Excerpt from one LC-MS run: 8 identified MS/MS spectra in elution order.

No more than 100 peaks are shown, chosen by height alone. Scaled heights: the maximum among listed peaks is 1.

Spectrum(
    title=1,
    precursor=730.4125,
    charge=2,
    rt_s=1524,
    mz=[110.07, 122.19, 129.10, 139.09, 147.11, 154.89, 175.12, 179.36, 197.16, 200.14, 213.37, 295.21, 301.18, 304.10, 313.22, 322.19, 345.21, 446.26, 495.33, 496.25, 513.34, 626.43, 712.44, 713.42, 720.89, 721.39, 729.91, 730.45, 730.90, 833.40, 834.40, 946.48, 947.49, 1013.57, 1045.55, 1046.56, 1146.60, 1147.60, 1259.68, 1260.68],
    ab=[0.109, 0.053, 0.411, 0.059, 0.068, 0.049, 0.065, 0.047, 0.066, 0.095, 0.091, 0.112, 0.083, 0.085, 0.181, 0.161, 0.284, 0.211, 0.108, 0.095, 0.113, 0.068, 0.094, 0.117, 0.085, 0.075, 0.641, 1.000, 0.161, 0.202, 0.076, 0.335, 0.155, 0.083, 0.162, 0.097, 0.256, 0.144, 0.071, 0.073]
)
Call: KAITVISNADTPTK selected as M+1
Estimated confidence: confident, 99%
Competing matches: none close
Molecular formula: C63H111N17O22
Protein match: DUF1573 domain-containing protein (SAMN05192540_0247, A0A1H4JBA1)
Observed mass: 1458.810 Da (M+1 peak)
Peak annotations: 129.10 [y1-H2O], 147.11 [y1], 200.14 [b2], 295.21 [b3-H2O], 313.22 [b3], 345.21 [y3], 446.26 [y4], 495.33 [b5-H2O], 513.34 [b5], 626.43 [b6], 729.91 [prec++], 833.40 [y8], 834.40 [y8 13C], 946.48 [y9], 947.49 [y9 13C], 1013.57 [b10], 1045.55 [y10], 1046.56 [y10 13C], 1146.60 [y11], 1147.60 [y11 13C], 1259.68 [y12], 1260.68 [y12 13C]

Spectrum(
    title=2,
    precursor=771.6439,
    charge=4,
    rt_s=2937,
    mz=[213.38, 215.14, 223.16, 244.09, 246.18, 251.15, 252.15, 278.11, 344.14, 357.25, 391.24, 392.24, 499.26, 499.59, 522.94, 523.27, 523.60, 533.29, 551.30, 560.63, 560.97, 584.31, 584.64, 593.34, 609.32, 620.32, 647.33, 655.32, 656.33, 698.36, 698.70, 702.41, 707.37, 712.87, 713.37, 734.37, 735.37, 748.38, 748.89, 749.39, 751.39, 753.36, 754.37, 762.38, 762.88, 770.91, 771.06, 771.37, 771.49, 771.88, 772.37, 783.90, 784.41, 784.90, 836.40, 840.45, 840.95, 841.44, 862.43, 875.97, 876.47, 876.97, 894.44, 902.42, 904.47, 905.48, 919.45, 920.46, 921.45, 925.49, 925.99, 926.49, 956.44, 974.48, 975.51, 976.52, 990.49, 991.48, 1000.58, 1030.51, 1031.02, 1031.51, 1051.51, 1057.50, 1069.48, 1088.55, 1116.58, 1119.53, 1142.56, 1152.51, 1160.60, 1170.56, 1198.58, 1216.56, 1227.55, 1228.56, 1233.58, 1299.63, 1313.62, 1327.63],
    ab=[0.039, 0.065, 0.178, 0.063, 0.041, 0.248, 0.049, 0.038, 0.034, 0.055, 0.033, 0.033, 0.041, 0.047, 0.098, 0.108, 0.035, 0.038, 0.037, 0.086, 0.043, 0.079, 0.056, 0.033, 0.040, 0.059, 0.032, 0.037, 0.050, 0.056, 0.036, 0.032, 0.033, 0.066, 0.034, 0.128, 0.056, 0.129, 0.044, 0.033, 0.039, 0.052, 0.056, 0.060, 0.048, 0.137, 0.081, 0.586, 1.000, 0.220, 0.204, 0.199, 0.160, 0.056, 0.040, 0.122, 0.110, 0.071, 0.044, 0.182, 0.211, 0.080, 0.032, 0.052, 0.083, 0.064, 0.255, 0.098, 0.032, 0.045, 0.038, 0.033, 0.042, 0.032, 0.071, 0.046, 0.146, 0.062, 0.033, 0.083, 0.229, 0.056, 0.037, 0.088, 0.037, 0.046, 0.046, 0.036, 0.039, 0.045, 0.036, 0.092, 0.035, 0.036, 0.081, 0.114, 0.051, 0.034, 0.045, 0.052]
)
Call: HLTAGIIDEHSHIAALAVNEAGQNSSAEVK selected as M+1
Estimated confidence: confident, 98%
Competing matches: none close
Molecular formula: C131H212N40O46
Observed mass: 3082.546 Da (M+1 peak)
Peak annotations: 215.14 [internal LT], 223.16 [a2], 244.09 [internal NE], 246.18 [y2], 251.15 [b2], 252.15 [b2 13C], 499.26 [b14+++], 499.59 [b14+++ 13C], 522.94 [b15+++], 523.27 [b15+++ 13C], 523.60 [b15+++ 13C2], 533.29 [y5], 560.63 [b16+++], 560.97 [b16+++ 13C], 584.31 [b17+++], 584.64 [b17+++ 13C], 593.34 [b6], 620.32 [y6], 647.33 [b12-H2O++], 656.33 [b12++], 698.36 [b20+++], 698.70 [b20+++ 13C], 712.87 [b13++], 734.37 [y7], 735.37 [y7 13C], 748.38 [b14++], 748.89 [b14++ 13C], 749.39 [b14++ 13C2], 783.90 [b15++], 784.41 [b15++ 13C], 840.45 [b16++], 840.95 [b16++ 13C], 841.44 [b16++ 13C2], 862.43 [y8], 875.97 [b17++], 876.47 [b17++ 13C], 876.97 [b17++ 13C2], 902.42 [y9-NH3], 919.45 [y9], 920.46 [y9 13C], 925.49 [b18++], 925.99 [b18++ 13C], 926.49 [b18++ 13C2], 990.49 [y10], 1119.53 [y11], 1216.56 [y12-NH3], 1233.58 [y12]

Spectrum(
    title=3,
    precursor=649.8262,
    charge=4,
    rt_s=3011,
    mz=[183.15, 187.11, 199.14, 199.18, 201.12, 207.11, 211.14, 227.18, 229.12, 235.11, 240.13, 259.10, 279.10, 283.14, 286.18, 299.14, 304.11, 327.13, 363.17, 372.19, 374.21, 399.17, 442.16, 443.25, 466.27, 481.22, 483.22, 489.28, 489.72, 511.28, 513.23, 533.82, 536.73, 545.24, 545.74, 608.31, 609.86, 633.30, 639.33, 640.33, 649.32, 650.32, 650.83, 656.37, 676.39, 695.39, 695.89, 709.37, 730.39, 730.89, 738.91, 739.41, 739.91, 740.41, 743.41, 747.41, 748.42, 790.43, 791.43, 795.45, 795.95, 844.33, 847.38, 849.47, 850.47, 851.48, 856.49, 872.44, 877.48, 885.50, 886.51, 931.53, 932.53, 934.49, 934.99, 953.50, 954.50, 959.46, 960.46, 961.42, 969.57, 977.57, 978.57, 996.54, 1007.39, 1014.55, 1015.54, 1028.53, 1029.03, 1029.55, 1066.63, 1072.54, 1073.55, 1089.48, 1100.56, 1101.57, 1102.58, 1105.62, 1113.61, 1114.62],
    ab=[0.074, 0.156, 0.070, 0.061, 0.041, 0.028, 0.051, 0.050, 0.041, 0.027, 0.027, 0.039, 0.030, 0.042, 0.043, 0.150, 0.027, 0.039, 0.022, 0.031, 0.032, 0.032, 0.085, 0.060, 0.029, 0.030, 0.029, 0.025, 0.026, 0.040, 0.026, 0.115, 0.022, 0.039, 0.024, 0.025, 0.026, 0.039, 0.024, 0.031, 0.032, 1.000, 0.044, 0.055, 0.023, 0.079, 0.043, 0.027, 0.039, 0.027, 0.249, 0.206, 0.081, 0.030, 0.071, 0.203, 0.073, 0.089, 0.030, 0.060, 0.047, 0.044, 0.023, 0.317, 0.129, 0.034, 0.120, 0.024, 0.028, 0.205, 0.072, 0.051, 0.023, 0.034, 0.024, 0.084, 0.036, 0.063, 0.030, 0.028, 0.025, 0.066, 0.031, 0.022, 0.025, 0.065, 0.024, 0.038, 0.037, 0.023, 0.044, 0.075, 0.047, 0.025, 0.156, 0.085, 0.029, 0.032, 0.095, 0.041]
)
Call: FYDVSTDYKSGNLQKPLQAQHR selected as M+1
Estimated confidence: confident, 99%
Competing matches: none close
Molecular formula: C115H175N33O36
Observed mass: 2595.276 Da (M+1 peak)
Peak annotations: 259.10 [internal SGN], 283.14 [a2], 304.11 [internal STD], 372.19 [internal SGNL], 489.28 [y8++], 511.28 [y4], 609.86 [y10++], 639.33 [y5], 695.39 [y12++], 695.89 [y12++ 13C], 730.39 [y13-NH3++], 730.89 [y13-NH3++ 13C], 738.91 [y13++], 739.41 [y13++ 13C], 739.91 [y13++ 13C2], 740.41 [y13++ 13C3], 849.47 [y7], 850.47 [y7 13C], 851.48 [y7 13C2], 977.57 [y8], 978.57 [y8 13C], 1105.62 [y9]

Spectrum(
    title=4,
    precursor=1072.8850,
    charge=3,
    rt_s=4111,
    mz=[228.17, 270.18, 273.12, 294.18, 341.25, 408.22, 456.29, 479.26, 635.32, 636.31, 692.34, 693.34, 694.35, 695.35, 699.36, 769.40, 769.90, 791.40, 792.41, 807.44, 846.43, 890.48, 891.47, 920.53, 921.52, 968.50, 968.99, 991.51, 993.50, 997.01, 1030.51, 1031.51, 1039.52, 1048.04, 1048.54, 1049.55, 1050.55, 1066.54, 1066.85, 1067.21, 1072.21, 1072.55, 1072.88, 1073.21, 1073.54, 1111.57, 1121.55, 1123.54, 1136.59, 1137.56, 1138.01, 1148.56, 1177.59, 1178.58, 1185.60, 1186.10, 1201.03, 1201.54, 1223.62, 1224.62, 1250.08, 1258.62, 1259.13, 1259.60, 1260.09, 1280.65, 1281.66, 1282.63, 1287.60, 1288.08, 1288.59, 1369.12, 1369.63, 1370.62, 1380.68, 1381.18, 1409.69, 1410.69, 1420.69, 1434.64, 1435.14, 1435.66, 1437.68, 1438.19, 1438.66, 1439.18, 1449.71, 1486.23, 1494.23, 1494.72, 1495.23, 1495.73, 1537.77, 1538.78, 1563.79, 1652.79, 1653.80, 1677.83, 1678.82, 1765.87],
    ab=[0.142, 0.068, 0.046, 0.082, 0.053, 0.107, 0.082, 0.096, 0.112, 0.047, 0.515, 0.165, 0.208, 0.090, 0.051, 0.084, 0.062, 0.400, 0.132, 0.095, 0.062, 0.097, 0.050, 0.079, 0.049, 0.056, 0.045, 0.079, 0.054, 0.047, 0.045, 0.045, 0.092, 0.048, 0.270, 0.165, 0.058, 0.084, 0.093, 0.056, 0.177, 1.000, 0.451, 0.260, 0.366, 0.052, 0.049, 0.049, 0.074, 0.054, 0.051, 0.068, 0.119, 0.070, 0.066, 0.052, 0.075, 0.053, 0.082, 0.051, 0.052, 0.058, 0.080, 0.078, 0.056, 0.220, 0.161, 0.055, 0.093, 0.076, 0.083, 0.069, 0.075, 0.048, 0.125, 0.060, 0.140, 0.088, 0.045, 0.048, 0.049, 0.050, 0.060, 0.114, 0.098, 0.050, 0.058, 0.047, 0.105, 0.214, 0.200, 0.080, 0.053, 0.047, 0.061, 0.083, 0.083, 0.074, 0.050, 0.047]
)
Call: VKLDNEFFQTNLLDKEGSSELLSQANFK selected as M+2
Estimated confidence: confident, 99%
Competing matches: none close
Molecular formula: C143H224N36O48
Observed mass: 3215.633 Da (M+2 peak)
Peak annotations: 228.17 [b2], 294.18 [y2], 341.25 [b3], 408.22 [y3], 456.29 [b4], 479.26 [y4], 694.35 [y6], 695.35 [y6 13C], 699.36 [b6], 769.40 [y14++], 769.90 [y14++ 13C], 807.44 [y7], 846.43 [b7], 920.53 [y8], 993.50 [b8], 997.01 [y18++], 1066.54 [prec-NH3+++], 1072.21 [prec+++], 1072.55 [prec+++ 13C], 1072.88 [prec+++ 13C2], 1073.21 [prec+++ 13C3], 1111.57 [y20++], 1121.55 [b9], 1136.59 [y10], 1223.62 [y11], 1224.62 [y11 13C], 1258.62 [y22++], 1259.13 [y22++ 13C], 1280.65 [y12], 1281.66 [y12 13C], 1409.69 [y13], 1410.69 [y13 13C], 1437.68 [y25++], 1438.19 [y25++ 13C], 1449.71 [b12], 1494.23 [y26++], 1494.72 [y26++ 13C], 1495.23 [y26++ 13C2], 1495.73 [y26++ 13C3], 1537.77 [y14], 1538.78 [y14 13C], 1652.79 [y15], 1653.80 [y15 13C], 1677.83 [b14], 1678.82 [b14 13C], 1765.87 [y16]

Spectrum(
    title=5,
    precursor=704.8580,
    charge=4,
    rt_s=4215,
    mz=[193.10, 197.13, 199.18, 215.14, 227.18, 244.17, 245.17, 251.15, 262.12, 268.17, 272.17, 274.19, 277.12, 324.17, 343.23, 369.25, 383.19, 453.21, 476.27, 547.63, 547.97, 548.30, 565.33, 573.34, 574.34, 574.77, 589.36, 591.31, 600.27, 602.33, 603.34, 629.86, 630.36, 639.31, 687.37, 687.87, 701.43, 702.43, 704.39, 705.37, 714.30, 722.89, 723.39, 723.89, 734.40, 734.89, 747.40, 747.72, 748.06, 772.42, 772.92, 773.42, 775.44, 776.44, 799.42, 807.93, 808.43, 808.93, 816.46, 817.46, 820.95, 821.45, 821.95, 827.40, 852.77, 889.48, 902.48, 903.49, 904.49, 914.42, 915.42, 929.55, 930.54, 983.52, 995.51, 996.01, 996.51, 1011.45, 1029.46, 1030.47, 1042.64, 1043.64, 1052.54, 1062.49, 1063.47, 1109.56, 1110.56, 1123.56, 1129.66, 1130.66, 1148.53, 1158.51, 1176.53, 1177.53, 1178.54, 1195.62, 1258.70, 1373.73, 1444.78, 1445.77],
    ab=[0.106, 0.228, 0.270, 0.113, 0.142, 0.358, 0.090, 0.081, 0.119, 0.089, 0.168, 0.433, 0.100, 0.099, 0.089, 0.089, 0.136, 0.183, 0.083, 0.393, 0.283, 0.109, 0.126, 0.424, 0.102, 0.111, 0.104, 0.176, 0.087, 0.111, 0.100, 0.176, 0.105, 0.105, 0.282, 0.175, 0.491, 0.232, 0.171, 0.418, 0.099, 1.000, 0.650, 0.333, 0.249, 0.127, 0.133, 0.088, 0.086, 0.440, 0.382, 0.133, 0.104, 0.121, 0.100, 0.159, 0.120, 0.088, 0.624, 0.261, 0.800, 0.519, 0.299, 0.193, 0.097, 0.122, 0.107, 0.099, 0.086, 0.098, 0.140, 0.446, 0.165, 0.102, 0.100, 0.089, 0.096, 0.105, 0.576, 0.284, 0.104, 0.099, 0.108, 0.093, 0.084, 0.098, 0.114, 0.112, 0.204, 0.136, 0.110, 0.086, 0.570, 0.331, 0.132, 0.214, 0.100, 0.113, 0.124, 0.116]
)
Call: GGFESVHLSDFPVAN(+0.98)ESLIDKGLEVR
Estimated confidence: confident, 99%
Competing matches: none close
Molecular formula: C125H194N32O42
Observed mass: 2815.403 Da
Peak annotations: 197.13 [internal PV], 199.18 [internal LI-CO], 227.18 [internal LI], 251.15 [internal HL], 262.12 [b3], 268.17 [internal PVA], 274.19 [y2], 277.12 [internal FE], 324.17 [internal SVH], 383.19 [internal PVAN(+0.98)], 453.21 [internal ESVH], 547.63 [y15+++], 547.97 [y15+++ 13C], 548.30 [y15+++ 13C2], 565.33 [y10++], 573.34 [y5], 574.34 [y5 13C], 629.86 [y11++], 630.36 [y11++ 13C], 687.37 [y12++], 687.87 [y12++ 13C], 701.43 [y6], 702.43 [y6 13C], 722.89 [y13++], 723.39 [y13++ 13C], 723.89 [y13++ 13C2], 747.40 [y20+++], 772.42 [y14++], 772.92 [y14++ 13C], 773.42 [y14++ 13C2], 816.46 [y7], 817.46 [y7 13C], 820.95 [y15++], 821.45 [y15++ 13C], 821.95 [y15++ 13C2], 827.40 [b8], 929.55 [y8], 930.54 [y8 13C], 995.51 [y18++], 996.01 [y18++ 13C], 996.51 [y18++ 13C2], 1011.45 [b10-H2O], 1029.46 [b10], 1030.47 [b10 13C], 1129.66 [y10], 1130.66 [y10 13C], 1148.53 [a11], 1158.51 [b11-H2O], 1176.53 [b11], 1177.53 [b11 13C], 1178.54 [b11 13C2], 1258.70 [y11], 1373.73 [y12], 1444.78 [y13], 1445.77 [y13 13C]

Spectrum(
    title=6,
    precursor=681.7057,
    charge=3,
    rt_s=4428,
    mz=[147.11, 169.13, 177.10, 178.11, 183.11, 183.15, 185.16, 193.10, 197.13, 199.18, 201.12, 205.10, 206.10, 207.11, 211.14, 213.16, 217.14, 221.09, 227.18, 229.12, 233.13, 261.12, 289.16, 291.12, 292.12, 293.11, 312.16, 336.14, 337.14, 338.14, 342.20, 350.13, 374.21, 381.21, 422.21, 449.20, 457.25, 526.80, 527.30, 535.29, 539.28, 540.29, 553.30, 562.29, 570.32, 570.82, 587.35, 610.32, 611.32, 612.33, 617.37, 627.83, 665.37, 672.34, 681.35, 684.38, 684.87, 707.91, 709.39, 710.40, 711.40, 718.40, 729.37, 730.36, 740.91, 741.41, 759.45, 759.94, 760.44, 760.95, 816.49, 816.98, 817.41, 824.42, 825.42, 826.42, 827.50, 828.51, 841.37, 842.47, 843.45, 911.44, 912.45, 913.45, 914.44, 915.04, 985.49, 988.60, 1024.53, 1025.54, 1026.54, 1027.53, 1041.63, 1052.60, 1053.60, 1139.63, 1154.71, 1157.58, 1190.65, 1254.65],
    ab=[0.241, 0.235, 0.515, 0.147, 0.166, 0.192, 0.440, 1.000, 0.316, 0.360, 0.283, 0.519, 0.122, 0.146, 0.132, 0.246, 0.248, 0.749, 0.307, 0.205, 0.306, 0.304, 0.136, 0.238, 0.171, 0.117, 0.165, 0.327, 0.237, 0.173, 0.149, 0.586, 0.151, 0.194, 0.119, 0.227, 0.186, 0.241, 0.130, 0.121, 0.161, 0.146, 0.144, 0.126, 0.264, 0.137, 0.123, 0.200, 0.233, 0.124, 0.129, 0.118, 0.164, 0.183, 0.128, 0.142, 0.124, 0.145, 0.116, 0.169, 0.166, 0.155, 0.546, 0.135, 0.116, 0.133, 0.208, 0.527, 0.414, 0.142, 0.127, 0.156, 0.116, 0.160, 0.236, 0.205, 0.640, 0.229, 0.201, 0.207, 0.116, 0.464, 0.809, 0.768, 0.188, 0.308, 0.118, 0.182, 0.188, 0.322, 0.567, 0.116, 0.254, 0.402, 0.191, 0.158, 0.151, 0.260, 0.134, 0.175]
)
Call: GYEVLLLDSPIIGHLM(+15.99)QK selected as M+1
Estimated confidence: confident, 99%
Competing matches: none close
Molecular formula: C93H152N22O27S
Observed mass: 2042.095 Da (M+1 peak)
Peak annotations: 147.11 [y1], 193.10 [a2], 221.09 [b2], 342.20 [internal EVL], 350.13 [b3], 422.21 [y3], 449.20 [b4], 526.80 [y9++], 527.30 [y9++ 13C], 535.29 [y4], 562.29 [b5], 570.32 [y10++], 627.83 [y11++], 665.37 [y6-CH4SO], 672.34 [y5], 684.38 [y12++], 729.37 [y6], 740.91 [y13++], 741.41 [y13++ 13C], 825.42 [y7-NH3], 826.42 [y7-NH3 13C], 1052.60 [y9], 1053.60 [y9 13C], 1139.63 [y10], 1254.65 [y11]

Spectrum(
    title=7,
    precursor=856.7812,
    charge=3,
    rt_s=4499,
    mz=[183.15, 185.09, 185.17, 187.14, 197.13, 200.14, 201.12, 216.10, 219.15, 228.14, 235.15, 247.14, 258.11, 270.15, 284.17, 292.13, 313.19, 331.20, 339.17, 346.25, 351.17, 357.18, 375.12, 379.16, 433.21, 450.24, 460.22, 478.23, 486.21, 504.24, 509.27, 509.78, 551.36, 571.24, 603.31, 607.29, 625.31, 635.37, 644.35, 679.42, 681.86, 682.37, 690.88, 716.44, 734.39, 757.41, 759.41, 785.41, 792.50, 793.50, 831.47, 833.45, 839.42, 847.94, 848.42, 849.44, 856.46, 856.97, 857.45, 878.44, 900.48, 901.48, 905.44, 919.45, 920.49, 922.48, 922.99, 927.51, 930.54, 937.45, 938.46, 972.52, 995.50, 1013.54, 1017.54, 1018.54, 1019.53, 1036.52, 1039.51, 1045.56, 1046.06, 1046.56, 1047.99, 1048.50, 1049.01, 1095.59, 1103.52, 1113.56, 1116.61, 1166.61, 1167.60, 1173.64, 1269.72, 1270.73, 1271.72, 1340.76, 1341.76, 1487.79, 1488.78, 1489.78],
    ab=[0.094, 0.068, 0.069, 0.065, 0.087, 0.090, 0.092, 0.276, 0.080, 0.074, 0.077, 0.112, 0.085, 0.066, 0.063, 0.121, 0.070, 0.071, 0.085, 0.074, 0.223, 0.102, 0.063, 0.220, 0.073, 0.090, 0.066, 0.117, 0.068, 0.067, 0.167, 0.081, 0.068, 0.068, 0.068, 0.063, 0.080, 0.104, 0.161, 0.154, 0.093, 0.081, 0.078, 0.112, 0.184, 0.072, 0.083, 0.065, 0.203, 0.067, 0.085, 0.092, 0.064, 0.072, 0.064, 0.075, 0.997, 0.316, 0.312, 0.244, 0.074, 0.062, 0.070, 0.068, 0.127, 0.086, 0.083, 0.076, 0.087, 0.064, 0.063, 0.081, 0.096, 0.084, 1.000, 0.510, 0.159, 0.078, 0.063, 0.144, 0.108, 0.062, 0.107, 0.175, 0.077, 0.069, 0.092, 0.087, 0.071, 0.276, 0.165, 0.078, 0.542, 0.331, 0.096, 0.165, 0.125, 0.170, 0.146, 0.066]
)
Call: SGAYVFVEQVM(+15.99)APELVDAWIAKK selected as M+1
Estimated confidence: confident, 99%
Competing matches: none close
Molecular formula: C119H183N27O34S
Observed mass: 2567.322 Da (M+1 peak)
Peak annotations: 216.10 [b3], 292.13 [internal GAY], 339.17 [internal VEQ-H2O], 346.25 [y3], 351.17 [a4], 357.18 [internal VEQ], 379.16 [b4], 450.24 [a5], 460.22 [b5-H2O], 478.23 [b5], 504.24 [internal FVEQ], 509.27 [internal YVFV], 607.29 [b6-H2O], 625.31 [b6], 635.37 [y11++], 716.44 [y6], 785.41 [y14-NH3++], 831.47 [y7], 849.44 [y15-NH3++], 922.48 [y16++], 930.54 [y8], 1045.56 [y18++], 1046.06 [y18++ 13C], 1046.56 [y18++ 13C2], 1269.72 [y11], 1270.73 [y11 13C], 1271.72 [y11 13C2], 1340.76 [y12], 1341.76 [y12 13C], 1487.79 [y13]

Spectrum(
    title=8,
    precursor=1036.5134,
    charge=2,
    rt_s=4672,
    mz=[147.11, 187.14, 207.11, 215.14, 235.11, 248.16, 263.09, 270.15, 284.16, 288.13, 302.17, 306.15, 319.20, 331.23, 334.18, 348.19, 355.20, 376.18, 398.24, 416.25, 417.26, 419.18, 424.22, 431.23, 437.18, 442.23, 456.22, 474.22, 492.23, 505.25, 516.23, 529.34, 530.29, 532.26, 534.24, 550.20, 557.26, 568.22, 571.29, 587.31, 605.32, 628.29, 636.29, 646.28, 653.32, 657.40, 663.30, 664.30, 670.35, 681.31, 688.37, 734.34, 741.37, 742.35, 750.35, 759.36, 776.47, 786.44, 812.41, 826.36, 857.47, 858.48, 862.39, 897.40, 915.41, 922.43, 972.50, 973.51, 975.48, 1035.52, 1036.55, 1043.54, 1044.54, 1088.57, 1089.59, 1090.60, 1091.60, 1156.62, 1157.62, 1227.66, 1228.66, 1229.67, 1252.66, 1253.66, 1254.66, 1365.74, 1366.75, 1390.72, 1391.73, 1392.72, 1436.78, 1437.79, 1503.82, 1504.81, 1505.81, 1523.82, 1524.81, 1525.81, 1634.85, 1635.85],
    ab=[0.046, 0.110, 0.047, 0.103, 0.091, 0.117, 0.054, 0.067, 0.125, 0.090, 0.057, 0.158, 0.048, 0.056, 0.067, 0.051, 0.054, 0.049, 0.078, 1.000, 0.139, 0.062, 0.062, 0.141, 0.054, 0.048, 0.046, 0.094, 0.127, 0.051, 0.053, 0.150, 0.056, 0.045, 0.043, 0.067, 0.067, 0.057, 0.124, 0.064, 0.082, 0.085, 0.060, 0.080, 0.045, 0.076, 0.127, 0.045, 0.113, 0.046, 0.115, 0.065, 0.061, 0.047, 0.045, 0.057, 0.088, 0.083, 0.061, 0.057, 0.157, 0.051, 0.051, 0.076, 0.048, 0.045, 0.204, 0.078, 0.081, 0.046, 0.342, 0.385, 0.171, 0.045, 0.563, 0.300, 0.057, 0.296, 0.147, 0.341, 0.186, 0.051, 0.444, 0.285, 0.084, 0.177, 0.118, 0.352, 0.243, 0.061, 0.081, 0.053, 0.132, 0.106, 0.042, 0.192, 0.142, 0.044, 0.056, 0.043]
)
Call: FGTMMLYALADAEQLPATK selected as M+1
Estimated confidence: confident, 99%
Competing matches: none close
Molecular formula: C93H147N21O28S2
Observed mass: 2071.012 Da (M+1 peak)
Peak annotations: 147.11 [y1], 207.11 [internal YA-CO], 235.11 [internal YA], 248.16 [y2], 263.09 [internal MM], 270.15 [internal PAT], 288.13 [b3-H2O], 302.17 [y3-NH3], 306.15 [b3], 319.20 [y3], 348.19 [internal LYA], 398.24 [y4-H2O], 416.25 [y4], 419.18 [b4-H2O], 437.18 [b4], 442.23 [internal AEQL], 529.34 [y5], 568.22 [b5], 653.32 [a6], 657.40 [y6], 663.30 [b6-H2O], 664.30 [b6-H2O 13C], 681.31 [b6], 786.44 [y7], 826.36 [b7-H2O], 857.47 [y8], 858.48 [y8 13C], 897.40 [b8-H2O], 915.41 [b8], 972.50 [y9], 973.51 [y9 13C], 1043.54 [y10], 1044.54 [y10 13C], 1156.62 [y11], 1157.62 [y11 13C], 1227.66 [y12], 1228.66 [y12 13C], 1229.67 [y12 13C2], 1390.72 [y13], 1391.73 [y13 13C], 1392.72 [y13 13C2], 1503.82 [y14], 1504.81 [y14 13C], 1505.81 [y14 13C2], 1634.85 [y15], 1635.85 [y15 13C]

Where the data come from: Sample organism: Maribacter sp. MAR_2009_72. The sample: strain: MAR_2009_72 (DSM 29384); material: cells; medium: HaHa_100V with 0.3 g/L casamino acids; treatment: galactose; dose: 2 g/L; time: harvest at OD600 0.25. Proteolytic enzyme: trypsin. Acquired on Q Exactive HF with HCD.